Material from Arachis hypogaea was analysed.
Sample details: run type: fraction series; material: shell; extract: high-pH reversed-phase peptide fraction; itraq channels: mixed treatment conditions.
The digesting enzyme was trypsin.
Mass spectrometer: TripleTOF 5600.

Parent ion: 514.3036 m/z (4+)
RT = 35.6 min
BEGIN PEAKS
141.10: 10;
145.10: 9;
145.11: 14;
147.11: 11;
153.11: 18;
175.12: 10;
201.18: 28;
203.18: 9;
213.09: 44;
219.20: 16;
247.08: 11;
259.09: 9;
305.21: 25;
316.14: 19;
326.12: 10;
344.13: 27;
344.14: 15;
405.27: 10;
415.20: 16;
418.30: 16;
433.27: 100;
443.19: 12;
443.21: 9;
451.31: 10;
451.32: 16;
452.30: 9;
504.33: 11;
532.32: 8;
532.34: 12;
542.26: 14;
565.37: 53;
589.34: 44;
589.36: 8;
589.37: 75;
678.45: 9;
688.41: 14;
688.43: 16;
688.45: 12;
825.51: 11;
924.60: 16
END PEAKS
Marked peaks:
tag ion 305.21
PN[Deamidated]M internal 344.13
a1 405.27
b1 433.27
VPN[Deamidated]M internal 443.19
y1 451.32
b2 532.34
y2 565.37
b3 589.36
y3 678.45
b4 688.43
y4 825.51
Interpretation: [iTRAQ8plex]-QVGVPN[Deamidated]MVVFLNK[iTRAQ8plex]
P(correct): 75%
Other possibilities: [iTRAQ8plex]-QVGVPNMVVFLNK[iTRAQ8plex] isolated at M+1 - 15%
Neutral mass: 2053.185 Da